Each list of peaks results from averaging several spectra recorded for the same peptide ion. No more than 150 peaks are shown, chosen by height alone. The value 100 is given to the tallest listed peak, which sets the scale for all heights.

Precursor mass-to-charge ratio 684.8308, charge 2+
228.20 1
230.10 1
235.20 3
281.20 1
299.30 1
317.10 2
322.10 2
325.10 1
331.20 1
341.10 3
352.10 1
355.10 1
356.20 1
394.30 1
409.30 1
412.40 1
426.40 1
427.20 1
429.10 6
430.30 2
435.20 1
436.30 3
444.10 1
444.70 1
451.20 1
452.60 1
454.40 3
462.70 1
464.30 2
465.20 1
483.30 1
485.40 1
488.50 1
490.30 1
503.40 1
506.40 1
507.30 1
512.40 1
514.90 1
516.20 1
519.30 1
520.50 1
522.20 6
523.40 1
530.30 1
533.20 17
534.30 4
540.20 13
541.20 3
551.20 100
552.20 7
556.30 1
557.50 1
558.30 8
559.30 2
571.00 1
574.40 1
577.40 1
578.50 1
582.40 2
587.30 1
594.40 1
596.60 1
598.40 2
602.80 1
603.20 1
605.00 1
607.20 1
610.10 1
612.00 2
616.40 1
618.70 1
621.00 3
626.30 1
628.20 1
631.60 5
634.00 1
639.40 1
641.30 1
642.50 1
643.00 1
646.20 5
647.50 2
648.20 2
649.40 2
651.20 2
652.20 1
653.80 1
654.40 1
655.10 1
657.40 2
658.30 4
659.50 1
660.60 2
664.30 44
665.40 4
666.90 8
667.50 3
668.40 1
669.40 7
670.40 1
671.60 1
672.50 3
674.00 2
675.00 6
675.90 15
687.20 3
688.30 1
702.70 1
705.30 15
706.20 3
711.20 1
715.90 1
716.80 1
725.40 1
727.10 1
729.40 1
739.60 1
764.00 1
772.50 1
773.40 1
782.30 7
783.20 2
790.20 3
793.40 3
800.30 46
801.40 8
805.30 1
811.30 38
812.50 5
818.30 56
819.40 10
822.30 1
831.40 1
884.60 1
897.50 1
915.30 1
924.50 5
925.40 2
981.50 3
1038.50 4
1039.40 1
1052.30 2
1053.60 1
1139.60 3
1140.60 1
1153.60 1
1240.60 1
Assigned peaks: 551.20 is y(5), 664.30 is y(6) +I, 811.30 is y(7) +F, 924.50 is y(8) +L, 981.50 is y(9) +G, 1038.50 is y(10) +G, 558.30 is b(7), 705.30 is b(8) +F, 818.30 is b(9) +I, 1139.60 is b(12) +PHS, 533.20 is y(5)-H2O, 646.20 is y(6)-H2O, 793.40 is y(7)-H2O, 540.20 is b(7)-H2O, 687.20 is b(8)-H2O, 800.30 is b(9)-H2O, 675.90 is p-H2O++, 534.30 is y(5)-H2O 13C, 541.20 is b(7)-H2O 13C, 552.20 is y(5) 13C, 559.30 is b(7) 13C, 665.40 is y(6) 13C, 688.30 is b(8)-H2O 13C, 706.20 is b(8) 13C, 801.40 is b(9)-H2O 13C, 819.40 is b(9) 13C, 925.40 is y(8) 13C, 1039.40 is y(10) 13C, 1140.60 is b(12) 13C
ID: GASDGGLFIPHSPN
Confidence: very high
Mods: none
Chemical formula: C60H89N17O20
Theoretical neutral mass: 1367.6470 Da
Intensity explained: 70%

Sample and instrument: The sample material stems from Schizosaccharomyces pombe. The experiment used CID for fragmentation. MS2 resolution: low (0.5 m/z tolerance).